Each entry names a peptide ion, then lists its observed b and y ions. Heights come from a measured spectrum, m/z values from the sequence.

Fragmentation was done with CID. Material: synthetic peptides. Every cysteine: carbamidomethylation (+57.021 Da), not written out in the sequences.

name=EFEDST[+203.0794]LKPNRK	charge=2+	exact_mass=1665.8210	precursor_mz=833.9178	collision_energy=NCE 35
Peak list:
"303.214","1" = y2
"406.161","4" = b3
"514.310","100" = y4
"521.188","14" = b4
"573.828","29" = y8++
"608.220","3" = b5
"625.793","3" = b9++
"631.341","38" = y9++
"642.405","24" = y5
"695.862","9" = y10++
"755.489","13" = y6
"760.865","24" = b11++
"912.347","2" = b6
"1059.616","8" = y7
"1146.648","37" = y8
"1261.675","5" = y9
"1390.717","2" = y10

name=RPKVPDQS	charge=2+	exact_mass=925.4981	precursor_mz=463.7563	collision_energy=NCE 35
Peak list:
"234.108","6" = y2
"254.161","21" = b2
"289.692","1" = b5++
"347.206","9" = b6++
"349.135","3" = y3
"382.256","10" = b3
"385.706","29" = y7++
"411.235","34" = b7++
"446.188","86" = y4
"481.325","100" = b4
"545.257","3" = y5
"673.352","9" = y6
"693.404","29" = b6
"770.404","4" = y7

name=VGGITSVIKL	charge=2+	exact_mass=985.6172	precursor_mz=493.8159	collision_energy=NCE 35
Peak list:
"157.097","6" = b2
"214.119","10" = b3
"260.197","50" = y2
"327.203","16" = b4
"373.281","44" = y3
"415.771","8" = y8++
"428.250","60" = b5
"444.282","5" = y9++
"472.349","39" = y4
"515.282","6" = b6
"559.381","24" = y5
"614.351","32" = b7
"660.429","82" = y6
"727.435","100" = b8
"773.513","6" = y7
"830.535","37" = y8
"855.530","39" = b9
"887.556","31" = y9

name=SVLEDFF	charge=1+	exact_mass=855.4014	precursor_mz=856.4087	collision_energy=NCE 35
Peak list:
"300.192","3" = b3
"313.155","3" = y2
"428.182","2" = y3
"429.234","7" = b4
"544.261","21" = b5
"557.224","9" = y4
"670.308","23" = y5
"691.330","100" = b6
"769.377","5" = y6

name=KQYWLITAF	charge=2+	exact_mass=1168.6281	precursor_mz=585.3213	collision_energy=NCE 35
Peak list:
"166.086","4" = y1
"237.123","13" = y2
"338.171","36" = y3
"416.739","1" = b6++
"420.224","8" = b3
"451.255","22" = y4
"467.263","14" = b7++
"502.782","27" = b8++
"564.339","19" = y5
"606.303","18" = b4
"719.388","30" = b5
"750.419","8" = y6
"832.472","100" = b6
"913.482","4" = y7
"933.519","34" = b7
"1004.556","62" = b8

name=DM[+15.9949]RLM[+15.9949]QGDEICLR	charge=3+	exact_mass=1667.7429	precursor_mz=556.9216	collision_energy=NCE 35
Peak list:
"175.119","10" = y1
"224.620","3" = y3++
"263.070","3" = b2
"266.631","2" = b4++
"281.163","7" = y4++
"288.203","14" = y2
"340.149","24" = b5++
"345.684","4" = y5++
"403.197","6" = y6++
"404.178","36" = b6++
"419.171","12" = b3
"431.708","8" = y7++
"432.689","33" = b7++
"448.234","100" = y3
"490.202","65" = b8++
"495.737","30" = y8++
"532.255","34" = b4
"561.318","13" = y4
"569.255","21" = y9++
"611.266","46" = b10++
"625.797","6" = y10++
"679.290","32" = b5
"690.360","47" = y5
"691.281","30" = b11++
"703.848","30" = y11++
"747.823","9" = b12++
"777.365","2" = y12++
"805.387","37" = y6
"807.349","12" = b6
"862.409","34" = y7
"864.370","14" = b7
"979.397","6" = b8
"990.467","12" = y8
"1108.440","7" = b9

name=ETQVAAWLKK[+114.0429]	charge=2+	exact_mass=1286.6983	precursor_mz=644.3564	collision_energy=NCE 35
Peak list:
"231.098","3" = b2
"261.156","18" = y1
"359.156","14" = b3
"380.229","2" = y5++
"389.251","48" = y2
"415.748","10" = y6++
"458.225","14" = b4
"465.282","2" = y7++
"502.335","71" = y3
"514.282","14" = b9++
"529.262","48" = b5
"579.835","36" = y9++
"600.299","43" = b6
"688.414","100" = y4
"759.451","95" = y5
"786.378","27" = b7
"830.488","97" = y6
"899.462","18" = b8
"929.557","34" = y7
"1027.557","15" = b9
"1057.615","6" = y8
"1158.663","9" = y9

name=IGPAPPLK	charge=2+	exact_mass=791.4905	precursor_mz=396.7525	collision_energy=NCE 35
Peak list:
"171.113","4" = b2
"311.700","100" = y6++
"339.203","3" = b4
"340.211","6" = y7++
"454.302","7" = y4
"525.340","2" = y5
"622.392","11" = y6
"646.392","1" = b7
"679.414","9" = y7

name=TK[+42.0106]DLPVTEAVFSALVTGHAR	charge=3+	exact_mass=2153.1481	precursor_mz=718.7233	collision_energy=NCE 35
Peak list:
"246.156","1" = y2
"272.160","7" = b2
"383.215","2" = y3
"387.187","15" = b3
"399.224","2" = b7++
"440.236","9" = y4
"463.745","2" = b8++
"499.264","8" = b9++
"500.271","11" = b4
"529.791","2" = y10++
"541.284","11" = y5
"548.798","12" = b10++
"579.325","1" = y11++
"597.324","2" = b5
"622.332","5" = b11++
"640.353","10" = y6
"665.848","2" = b12++
"679.365","2" = y13++
"696.393","4" = b6
"701.367","5" = b13++
"729.889","1" = y14++
"753.437","8" = y7
"757.909","4" = b14++
"779.423","2" = y15++
"797.440","1" = b7
"807.443","3" = b15++
"824.474","5" = y8
"827.949","85" = y16++
"857.967","3" = b16++
"884.491","23" = y17++
"911.506","8" = y9
"926.483","1" = b8
"942.005","100" = y18++
"955.007","1" = b18++
"990.525","1" = b19++
"997.520","4" = b9
"1058.574","8" = y10
"1096.589","2" = b10
"1157.643","2" = y11
"1228.680","1" = y12